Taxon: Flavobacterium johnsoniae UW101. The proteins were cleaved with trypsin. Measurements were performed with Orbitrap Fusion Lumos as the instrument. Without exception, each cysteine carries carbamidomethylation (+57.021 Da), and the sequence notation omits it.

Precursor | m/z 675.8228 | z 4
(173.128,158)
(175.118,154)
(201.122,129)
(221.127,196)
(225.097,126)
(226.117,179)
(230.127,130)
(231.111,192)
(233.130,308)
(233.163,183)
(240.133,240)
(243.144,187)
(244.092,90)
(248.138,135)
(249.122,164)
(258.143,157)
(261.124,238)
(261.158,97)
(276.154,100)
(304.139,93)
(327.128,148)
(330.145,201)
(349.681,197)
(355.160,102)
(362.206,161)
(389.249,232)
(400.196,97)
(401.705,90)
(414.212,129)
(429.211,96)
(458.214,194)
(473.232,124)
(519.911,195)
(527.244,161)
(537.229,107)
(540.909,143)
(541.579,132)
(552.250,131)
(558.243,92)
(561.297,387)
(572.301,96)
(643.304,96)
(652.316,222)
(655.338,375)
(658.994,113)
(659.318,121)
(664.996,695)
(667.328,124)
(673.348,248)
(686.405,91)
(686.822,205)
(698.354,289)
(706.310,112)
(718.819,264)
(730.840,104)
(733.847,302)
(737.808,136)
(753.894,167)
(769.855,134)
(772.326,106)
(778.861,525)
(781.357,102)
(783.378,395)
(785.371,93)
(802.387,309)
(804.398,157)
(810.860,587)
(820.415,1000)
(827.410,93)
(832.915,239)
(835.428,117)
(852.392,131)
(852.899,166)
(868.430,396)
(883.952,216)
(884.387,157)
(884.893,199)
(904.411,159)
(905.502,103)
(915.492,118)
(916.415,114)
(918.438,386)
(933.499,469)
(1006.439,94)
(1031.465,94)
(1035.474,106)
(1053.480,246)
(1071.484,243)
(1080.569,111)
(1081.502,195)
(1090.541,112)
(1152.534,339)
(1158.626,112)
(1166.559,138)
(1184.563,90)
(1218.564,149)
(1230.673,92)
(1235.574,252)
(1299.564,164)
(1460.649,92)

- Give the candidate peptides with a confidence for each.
  KNETVTFLFPSHM[Oxidation]AYGYHGDNKK (99%)

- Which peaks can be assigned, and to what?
  389.249 -> y3, 561.297 -> y5, 698.354 -> y6, 349.681 -> y6++, 918.438 -> y8, 1081.502 -> y9, 1152.534 -> y10, 1299.564 -> y11, 718.819 -> y12++, 810.860 -> y14++, 540.909 -> y14+++, 884.387 -> y15++, 243.144 -> b2, 473.232 -> b4, 572.301 -> b5, 673.348 -> b6, 820.415 -> b7, 933.499 -> b8, 1080.569 -> b9, 1235.574 -> y11-CH4SO, 686.822 -> y12-CH4SO++, 778.861 -> y14-CH4SO++, 852.392 -> y15-CH4SO++, 226.117 -> b2-NH3, 355.160 -> b3-NH3, 655.338 -> b6-H2O, 401.705 -> b7-H2O++, 915.492 -> b8-H2O, 905.502 -> a8, 362.206 -> internal-TFL, 852.899 -> y15-CH4SO++ isotope, 884.893 -> y15++ isotope

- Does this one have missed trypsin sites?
  Yes, 2; the enzyme did not cut after K1 and K22.